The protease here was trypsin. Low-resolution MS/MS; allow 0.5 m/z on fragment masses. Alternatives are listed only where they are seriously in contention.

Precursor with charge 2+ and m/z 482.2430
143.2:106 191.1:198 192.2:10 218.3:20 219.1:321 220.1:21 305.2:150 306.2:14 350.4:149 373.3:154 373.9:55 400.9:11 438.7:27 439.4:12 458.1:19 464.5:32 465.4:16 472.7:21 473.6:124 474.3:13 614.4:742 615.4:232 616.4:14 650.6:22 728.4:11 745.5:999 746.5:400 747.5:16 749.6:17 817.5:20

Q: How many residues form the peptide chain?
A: 8 residues in total.

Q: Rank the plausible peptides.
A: SMMPWIAK
Confidence: confident

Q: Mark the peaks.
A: 218.3 [y2] | 614.4 [y5] | 745.5 [y6] | 373.3 [y6^2] | 438.7 [y7^2] | 219.1 [b2] | 350.4 [b3] | 817.5 [b7] | 191.1 [a2] | 473.6 [precursor-H2O^2] | 615.4 [y5+i]

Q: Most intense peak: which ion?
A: The ion y6 accounts for m/z 745.5: the last 6 residues (MPWIAK), charge 1+.